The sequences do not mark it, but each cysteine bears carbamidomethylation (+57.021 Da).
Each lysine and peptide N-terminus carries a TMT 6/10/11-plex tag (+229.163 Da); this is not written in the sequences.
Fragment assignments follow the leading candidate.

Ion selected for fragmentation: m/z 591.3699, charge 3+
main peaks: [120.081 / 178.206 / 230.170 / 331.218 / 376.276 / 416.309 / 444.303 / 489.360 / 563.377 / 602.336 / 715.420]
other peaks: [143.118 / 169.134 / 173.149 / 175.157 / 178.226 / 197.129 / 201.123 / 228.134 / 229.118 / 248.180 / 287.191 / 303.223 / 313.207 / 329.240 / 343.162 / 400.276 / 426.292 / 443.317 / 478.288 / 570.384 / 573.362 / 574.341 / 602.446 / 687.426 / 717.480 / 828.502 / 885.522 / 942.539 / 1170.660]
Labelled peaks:
- y1 +K, 376.276
- y2 +I, 489.360
- y3 +I, 602.446
- y4 +D, 717.480
- b1 +V, 329.240
- b4 +SGE, 602.336
- b5 +L, 715.420
- b6 +I, 828.502
- b7 +G, 885.522
- b8 +G, 942.539
- b10 +LD, 1170.660
- a4, 574.341
- a5, 687.426
- int. IGG, 228.134
- int. GGLD, 343.162
- whole tag, 230.170
Peptide: VSGELIGGLDIIK
Reliability: almost certain
Formula: C75[13C]8H144N16[15N]2O23; Calculated monoisotopic mass: 1771.0861 Da; Mass error: +1.0 ppm; Explained intensity: 50%; Protein: Glutaredoxin-3 (Glrx3, Q9CQM9); Residues: 207-219; Species: Mus musculus; Termini: one end was not made by the enzyme; Residues whose order the peaks leave open: S2-E4

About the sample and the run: Sample organism: Mus musculus. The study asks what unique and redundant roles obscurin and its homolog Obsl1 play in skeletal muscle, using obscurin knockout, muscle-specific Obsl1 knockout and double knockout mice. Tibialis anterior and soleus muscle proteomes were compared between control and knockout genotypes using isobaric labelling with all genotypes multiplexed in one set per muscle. Conditions of this sample: run type: fraction series; material: soleus muscle. The digest was prepared with trypsin. Instrument and fragmentation method: LTQ Orbitrap Elite, HCD.